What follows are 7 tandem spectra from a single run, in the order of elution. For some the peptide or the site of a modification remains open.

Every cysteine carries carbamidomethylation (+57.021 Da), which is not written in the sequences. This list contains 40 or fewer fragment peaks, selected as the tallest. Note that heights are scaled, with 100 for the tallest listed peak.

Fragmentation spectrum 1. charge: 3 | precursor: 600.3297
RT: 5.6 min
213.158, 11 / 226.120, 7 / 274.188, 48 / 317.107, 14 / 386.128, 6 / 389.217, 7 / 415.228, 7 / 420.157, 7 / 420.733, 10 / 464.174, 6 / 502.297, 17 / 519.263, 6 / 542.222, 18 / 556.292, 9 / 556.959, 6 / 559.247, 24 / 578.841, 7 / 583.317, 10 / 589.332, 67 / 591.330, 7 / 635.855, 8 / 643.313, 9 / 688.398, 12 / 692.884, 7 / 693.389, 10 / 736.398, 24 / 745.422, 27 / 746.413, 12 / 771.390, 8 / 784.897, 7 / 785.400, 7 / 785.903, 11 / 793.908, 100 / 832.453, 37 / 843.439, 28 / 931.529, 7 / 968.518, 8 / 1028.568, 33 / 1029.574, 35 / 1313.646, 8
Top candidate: IVDSNNKPVSGVSIDVR [99%]
Mods: none
Formula: C76H131N23O27
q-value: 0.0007
Observed mass: 1797.967 Da
Order not shown by the fragments: V16-R17
Matched peaks: 213.158 b_2; 274.188 y_2; 317.107 internal DSN; 389.217 y_3; 502.297 y_4; 519.263 b_10-NH3++; 556.292 b_11++; 578.841 y_11++; 589.332 y_5; 635.855 y_12++; 643.313 b_6; 688.398 y_6; 692.884 y_13++; 693.389 y_13++ isotope; 736.398 y_14++; 745.422 y_7; 771.390 b_7; 784.897 y_15-H2O++; 785.400 y_15-NH3++; 785.903 y_15-NH3++ isotope; 793.908 y_15++; 832.453 y_8; 843.439 y_16++; 931.529 y_9; 1028.568 y_10; 1029.574 y_10 isotope

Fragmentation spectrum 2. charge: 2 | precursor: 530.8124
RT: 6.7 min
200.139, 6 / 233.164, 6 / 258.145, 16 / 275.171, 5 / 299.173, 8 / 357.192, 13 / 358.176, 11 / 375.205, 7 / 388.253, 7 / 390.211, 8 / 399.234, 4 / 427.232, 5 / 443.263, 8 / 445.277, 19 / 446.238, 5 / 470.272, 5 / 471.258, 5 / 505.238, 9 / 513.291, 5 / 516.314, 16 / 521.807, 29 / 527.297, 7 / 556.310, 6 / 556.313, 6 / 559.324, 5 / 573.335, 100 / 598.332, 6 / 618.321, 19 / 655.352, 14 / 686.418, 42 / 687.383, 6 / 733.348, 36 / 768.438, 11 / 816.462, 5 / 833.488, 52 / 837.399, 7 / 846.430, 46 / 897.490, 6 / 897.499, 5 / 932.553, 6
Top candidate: QVFLGAGLQK [99%]
Mods: none
Formula: C49H81N13O13
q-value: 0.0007
Observed mass: 1059.610 Da
Order not shown by the fragments: Q9-K10
Matched peaks: 200.139 a_2; 258.145 y_2-NH3; 275.171 y_2; 299.173 internal GLQ; 357.192 b_3-H2O; 358.176 b_3-NH3; 375.205 b_3; 388.253 y_3; 445.277 y_4; 470.272 b_4-H2O; 471.258 b_4-NH3; 516.314 y_5; 521.807 precursor-H2O++; 527.297 b_5-H2O; 556.310 y_6-NH3; 573.335 y_6; 598.332 b_6-H2O; 655.352 b_7-H2O; 686.418 y_7; 768.438 b_8-H2O; 816.462 y_8-NH3; 833.488 y_8; 897.490 b_9-NH3; 932.553 y_9
Probably co-isolated: TLLDIDNTR (2+, m/z 530.79): 390.211 y_3; 505.238 y_4; 618.321 y_5; 733.348 y_6; 846.430 y_7

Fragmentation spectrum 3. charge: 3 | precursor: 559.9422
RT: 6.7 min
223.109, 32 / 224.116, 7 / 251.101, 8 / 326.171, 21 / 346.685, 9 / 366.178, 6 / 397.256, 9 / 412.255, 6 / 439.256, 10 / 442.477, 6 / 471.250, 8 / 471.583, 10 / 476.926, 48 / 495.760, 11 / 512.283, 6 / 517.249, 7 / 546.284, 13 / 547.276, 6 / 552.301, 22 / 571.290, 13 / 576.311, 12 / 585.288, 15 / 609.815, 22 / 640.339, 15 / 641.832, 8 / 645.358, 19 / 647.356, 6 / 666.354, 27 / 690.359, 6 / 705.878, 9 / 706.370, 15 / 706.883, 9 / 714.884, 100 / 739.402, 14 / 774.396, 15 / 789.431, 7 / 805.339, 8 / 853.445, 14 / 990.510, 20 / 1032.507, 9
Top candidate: VNGNQYEVEVEEIR [90%]
Mods: none
Formula: C71H112N20O27
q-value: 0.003
Observed mass: 1676.805 Da
Order not shown by the fragments: V1-E7, E11-R14
Matched peaks: 546.284 y_4; 645.358 y_5; 774.396 y_6; 805.339 b_7

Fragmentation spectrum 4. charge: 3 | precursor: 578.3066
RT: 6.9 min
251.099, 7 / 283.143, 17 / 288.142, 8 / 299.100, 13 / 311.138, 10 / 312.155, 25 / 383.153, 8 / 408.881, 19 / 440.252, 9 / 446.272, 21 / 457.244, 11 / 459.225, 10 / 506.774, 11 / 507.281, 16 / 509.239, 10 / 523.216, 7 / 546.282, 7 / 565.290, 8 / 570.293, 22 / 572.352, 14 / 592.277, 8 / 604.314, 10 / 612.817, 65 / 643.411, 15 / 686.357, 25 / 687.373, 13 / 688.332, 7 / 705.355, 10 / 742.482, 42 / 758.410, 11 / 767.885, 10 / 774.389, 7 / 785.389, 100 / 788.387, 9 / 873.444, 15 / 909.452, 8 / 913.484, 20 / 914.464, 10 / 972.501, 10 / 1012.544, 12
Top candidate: VVYFPDVKPENVNGR [99%]
Mods: none
Formula: C79H121N21O23
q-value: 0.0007
Observed mass: 1731.898 Da
Order not shown by the fragments: P5-D6, E10-R15
Matched peaks: 283.143 internal YF-CO; 311.138 internal YF; 312.155 internal PDV; 457.244 y_8++; 459.225 internal FPDV; 506.774 y_9++; 523.216 internal YFPD; 604.314 y_11-NH3++; 612.817 y_11++; 686.357 y_12++; 688.332 y_6; 767.885 y_13++; 785.389 y_7; 913.484 y_8; 1012.544 y_9

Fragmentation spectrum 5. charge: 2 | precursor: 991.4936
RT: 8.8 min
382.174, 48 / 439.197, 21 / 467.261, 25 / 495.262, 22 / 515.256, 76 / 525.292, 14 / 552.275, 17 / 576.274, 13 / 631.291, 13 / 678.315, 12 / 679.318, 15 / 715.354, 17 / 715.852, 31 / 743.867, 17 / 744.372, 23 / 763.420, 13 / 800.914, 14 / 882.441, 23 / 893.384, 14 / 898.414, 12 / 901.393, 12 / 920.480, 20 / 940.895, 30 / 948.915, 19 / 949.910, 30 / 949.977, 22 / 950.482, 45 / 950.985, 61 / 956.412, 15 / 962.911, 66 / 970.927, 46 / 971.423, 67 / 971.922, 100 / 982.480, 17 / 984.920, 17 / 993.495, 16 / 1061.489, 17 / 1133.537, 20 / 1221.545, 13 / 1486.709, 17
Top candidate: FAYIGPISAAPNTYPNER with an M+1 precursor [80%]
Observed mass: 1980.973 Da (M+1 peak)
Matched peaks: 382.174 b_3; 467.261 a_4; 495.262 b_4; 515.256 y_4; 552.275 b_5; 678.315 y_5; 679.318 y_5 isotope; 715.354 y_13++; 715.852 y_13++ isotope; 743.867 y_14++; 744.372 y_14++ isotope; 920.480 b_9; 982.480 precursor-NH3++; 1061.489 y_9; 1486.709 y_14

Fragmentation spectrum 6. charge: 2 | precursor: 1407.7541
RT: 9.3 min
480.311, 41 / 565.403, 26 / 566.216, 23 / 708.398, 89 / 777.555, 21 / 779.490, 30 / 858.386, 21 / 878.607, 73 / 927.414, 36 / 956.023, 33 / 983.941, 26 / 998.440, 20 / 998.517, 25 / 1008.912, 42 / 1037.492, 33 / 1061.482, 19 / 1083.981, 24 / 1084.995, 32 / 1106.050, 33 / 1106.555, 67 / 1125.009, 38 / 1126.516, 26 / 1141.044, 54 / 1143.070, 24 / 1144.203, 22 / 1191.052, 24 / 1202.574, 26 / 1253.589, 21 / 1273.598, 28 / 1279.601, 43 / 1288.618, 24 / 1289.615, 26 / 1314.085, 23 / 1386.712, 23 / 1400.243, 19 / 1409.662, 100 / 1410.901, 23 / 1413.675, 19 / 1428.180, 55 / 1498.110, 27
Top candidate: IKPLIIVTPNTNAAGPGIADGYENFTK [60%]
Observed mass: 2813.494 Da
Matched peaks: 565.403 b_5; 777.555 b_7; 858.386 y_7; 878.607 b_8

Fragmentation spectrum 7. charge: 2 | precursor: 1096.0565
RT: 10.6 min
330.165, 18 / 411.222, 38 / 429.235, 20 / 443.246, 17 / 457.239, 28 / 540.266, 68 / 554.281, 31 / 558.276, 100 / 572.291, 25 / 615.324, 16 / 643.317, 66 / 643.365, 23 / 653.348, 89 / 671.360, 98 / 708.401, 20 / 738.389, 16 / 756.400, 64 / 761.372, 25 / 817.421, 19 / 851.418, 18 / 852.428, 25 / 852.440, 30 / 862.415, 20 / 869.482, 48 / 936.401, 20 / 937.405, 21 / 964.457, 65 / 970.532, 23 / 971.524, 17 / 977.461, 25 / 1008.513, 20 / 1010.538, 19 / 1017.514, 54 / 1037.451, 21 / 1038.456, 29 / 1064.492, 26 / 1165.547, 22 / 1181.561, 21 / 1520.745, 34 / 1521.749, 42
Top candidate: EVSIELPEITEENSFDVLK [90%]
Mods: none
Formula: C97H155N21O36
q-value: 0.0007
Observed mass: 2190.098 Da
Order not shown by the fragments: E1-I4, P7-I9, T10-K19
Matched peaks: 330.165 internal SIE; 411.222 b_4-H2O; 429.235 b_4; 443.246 internal SIEL; 540.266 b_5-H2O; 558.276 b_5; 643.365 a_6; 653.348 b_6-H2O; 671.360 b_6; 817.421 y_14++; 1010.538 b_9; 1181.561 y_10; 1520.745 y_13; 1521.749 y_13 isotope

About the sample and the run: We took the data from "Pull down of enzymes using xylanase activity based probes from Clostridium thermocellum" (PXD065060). Sample species: Acetivibrio thermocellus DSM 2360. Sample details: strain: DSM 2360; material: secretome; medium: MTC medium with cellobiose. Protease used: trypsin. Instrument = timsTOF HT.